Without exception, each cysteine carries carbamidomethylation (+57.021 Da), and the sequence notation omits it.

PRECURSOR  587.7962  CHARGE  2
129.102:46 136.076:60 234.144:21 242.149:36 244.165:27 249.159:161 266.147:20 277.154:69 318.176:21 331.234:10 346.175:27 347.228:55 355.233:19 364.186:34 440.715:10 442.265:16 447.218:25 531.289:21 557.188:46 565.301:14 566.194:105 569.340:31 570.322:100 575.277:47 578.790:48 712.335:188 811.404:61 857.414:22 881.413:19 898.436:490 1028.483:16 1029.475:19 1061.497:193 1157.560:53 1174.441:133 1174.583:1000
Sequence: LYSVHQEGNK - 99%
PTMs: none
Theoretical neutral mass: 1173.5778 Da
Error: +0.0 ppm
Matched intensity: 78%
Bond coverage: 8 of 9
Order taken from the database: G8-N9
Peak labels: 129.102 (y1-H2O); 136.076 (Imm-Y); 249.159 (a2); 277.154 (b2); 318.176 (y3); 346.175 (b3-H2O); 364.186 (b3); 440.715 (y8-H2O^2); 447.218 (y4); 575.277 (y5); 578.790 (parent-H2O^2); 712.335 (y6); 811.404 (y7); 857.414 (b7); 881.413 (y8-NH3); 898.436 (y8); 1028.483 (b9); 1061.497 (y9); 1174.583 (parent)

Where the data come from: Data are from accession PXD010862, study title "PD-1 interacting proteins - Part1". In terms of species, the sample is from Mus musculus. Short-term expanded CD4+ T cells were lysed in n-dodecyl-β-maltoside buffer. Affinity purification was on Strep-Tactin beads with D-biotin elution, then tryptic digestion. Analysis was on an Orbitrap Fusion Lumos using DDA HCD for the spectral library and SWATH-MS for quantification. The sample: material: CD4+ effector T cells; extract: Strep-Tactin affinity purification of PD-1 complexes. Digested with trypsin. Note that the instrument was Orbitrap Fusion Lumos. Fragment peaks have been charge-reduced to 1+ wherever their charge could be determined.